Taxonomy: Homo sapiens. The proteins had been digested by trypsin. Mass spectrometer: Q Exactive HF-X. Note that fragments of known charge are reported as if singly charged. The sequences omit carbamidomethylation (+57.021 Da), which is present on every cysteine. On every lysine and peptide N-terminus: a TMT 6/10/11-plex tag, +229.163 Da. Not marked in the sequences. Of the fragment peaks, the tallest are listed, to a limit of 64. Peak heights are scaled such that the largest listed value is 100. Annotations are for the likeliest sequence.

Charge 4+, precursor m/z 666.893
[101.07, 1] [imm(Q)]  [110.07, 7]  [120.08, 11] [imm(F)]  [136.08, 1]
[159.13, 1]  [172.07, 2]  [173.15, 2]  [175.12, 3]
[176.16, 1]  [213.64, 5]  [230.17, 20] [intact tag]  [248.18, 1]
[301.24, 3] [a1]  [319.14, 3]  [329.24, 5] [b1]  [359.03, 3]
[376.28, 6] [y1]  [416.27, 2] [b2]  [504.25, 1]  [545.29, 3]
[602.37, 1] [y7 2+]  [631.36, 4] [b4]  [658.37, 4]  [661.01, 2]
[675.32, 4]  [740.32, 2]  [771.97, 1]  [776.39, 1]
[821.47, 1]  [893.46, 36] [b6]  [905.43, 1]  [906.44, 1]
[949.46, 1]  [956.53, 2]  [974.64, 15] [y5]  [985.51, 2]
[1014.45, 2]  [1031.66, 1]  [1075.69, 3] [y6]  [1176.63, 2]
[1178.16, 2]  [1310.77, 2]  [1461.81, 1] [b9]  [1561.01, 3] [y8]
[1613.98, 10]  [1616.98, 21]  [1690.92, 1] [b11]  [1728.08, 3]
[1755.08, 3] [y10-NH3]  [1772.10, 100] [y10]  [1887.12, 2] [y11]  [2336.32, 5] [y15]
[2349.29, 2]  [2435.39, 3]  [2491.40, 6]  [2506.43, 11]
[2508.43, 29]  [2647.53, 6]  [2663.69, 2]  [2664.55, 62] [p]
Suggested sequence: VSSQFDPNKQTPSGKK (very strong, 99%)
Modified residues: only the fixed ones | Formula: C107[13C]16H202N26[15N]4O34 | Explained intensity: 65% | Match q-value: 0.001 | Species: Homo sapiens | Observed mass: 2663.543 Da | Order taken from the database: S3-Q4, P7-N8, P12-K15